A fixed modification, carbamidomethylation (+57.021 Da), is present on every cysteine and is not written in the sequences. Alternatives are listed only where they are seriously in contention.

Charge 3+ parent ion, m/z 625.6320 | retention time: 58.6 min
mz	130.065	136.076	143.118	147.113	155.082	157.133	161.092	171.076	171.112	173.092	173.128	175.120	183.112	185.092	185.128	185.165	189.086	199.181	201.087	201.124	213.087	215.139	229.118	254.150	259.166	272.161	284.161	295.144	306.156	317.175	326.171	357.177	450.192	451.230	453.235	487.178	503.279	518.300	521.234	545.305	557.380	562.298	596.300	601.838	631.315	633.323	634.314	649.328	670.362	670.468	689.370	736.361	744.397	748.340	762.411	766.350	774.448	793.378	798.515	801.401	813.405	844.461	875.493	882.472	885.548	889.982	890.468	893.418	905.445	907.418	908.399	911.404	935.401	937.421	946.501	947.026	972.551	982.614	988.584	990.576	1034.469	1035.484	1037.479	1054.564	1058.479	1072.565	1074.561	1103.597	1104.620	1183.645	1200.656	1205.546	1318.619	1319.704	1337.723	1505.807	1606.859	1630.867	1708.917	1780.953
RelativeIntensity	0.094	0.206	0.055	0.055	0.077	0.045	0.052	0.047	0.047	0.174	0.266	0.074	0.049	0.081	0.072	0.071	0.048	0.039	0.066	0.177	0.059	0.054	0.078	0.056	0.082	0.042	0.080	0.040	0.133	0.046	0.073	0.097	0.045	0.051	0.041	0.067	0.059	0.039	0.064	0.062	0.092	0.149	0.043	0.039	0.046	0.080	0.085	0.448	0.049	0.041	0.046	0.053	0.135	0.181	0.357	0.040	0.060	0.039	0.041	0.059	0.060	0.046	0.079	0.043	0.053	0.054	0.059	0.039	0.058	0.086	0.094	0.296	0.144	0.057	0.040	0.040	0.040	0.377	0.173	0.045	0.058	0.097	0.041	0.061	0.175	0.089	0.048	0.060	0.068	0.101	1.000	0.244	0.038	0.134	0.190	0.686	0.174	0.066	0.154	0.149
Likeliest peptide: AEQDLLFFYDDNKEK - 0.99
Chemical formula: C85H123N19O29
Monoisotopic mass: 1873.8734 Da
Mass error: +0.4 ppm
Matched intensity: 16%
Source protein: Hmx1p (HMX1, Q5AB97)
Organism: Candida albicans
Fragment assignments: immonium Y 136.076, y1 147.113, a2 173.092, b2 201.087, y4 518.300, y8-NH3(2+) 521.234, y5 633.323, y6 748.340, y14-H2O(2+) 893.418, y7 911.404, y8 1058.479, y9 1205.546, y10 1318.619

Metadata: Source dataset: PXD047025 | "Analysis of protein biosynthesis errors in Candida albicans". Derived from Candida albicans. Recorded for this sample: strain: T0; genotype: wild type; material: cells; medium: YPD; time: exponential phase (OD 1.0-1.5). The peptides result from digestion with trypsin. For these measurements the instrument was Q Exactive.